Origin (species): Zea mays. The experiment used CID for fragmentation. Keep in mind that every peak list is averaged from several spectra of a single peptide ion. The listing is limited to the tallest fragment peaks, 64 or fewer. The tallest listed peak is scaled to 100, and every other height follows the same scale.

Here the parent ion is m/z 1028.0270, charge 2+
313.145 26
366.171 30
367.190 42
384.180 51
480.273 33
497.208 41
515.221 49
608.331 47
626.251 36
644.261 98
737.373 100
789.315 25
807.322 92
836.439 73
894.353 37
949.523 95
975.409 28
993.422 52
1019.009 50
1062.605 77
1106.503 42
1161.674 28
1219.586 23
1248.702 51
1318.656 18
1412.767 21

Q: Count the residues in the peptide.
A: A total of 19 residues.

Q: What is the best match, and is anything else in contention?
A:
1) GPGTAMEYSVILVEQLYGK	99%

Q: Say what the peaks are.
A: 367.19 [y3+] | 480.27 [y4+] | 608.33 [y5+] | 737.37 [y6+] | 836.44 [y7+] | 949.52 [y8+] | 1062.61 [y9+] | 1161.67 [y10+] | 1248.70 [y11+] | 313.15 [b4+] | 384.18 [b5+] | 515.22 [b6+] | 644.26 [b7+] | 807.32 [b8+] | 894.35 [b9+] | 993.42 [b10+] | 1106.50 [b11+] | 1219.59 [b12+] | 1318.66 [b13+] | 366.17 [b5-H2O+] | 497.21 [b6-H2O+] | 626.25 [b7-H2O+] | 789.32 [b8-H2O+] | 975.41 [b10-H2O+] | 1019.01 [precursor-H2O++]

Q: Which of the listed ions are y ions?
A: y3, y4, y5, y6, y7, y8, y9, y10 and y11.

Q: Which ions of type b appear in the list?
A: b4, b5, b6, b7, b8, b9, b10, b11, b12 and b13.

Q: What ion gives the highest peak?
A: Peak m/z 737.373 -> y6+: the last 6 residues (EQLYGK), charge 1+.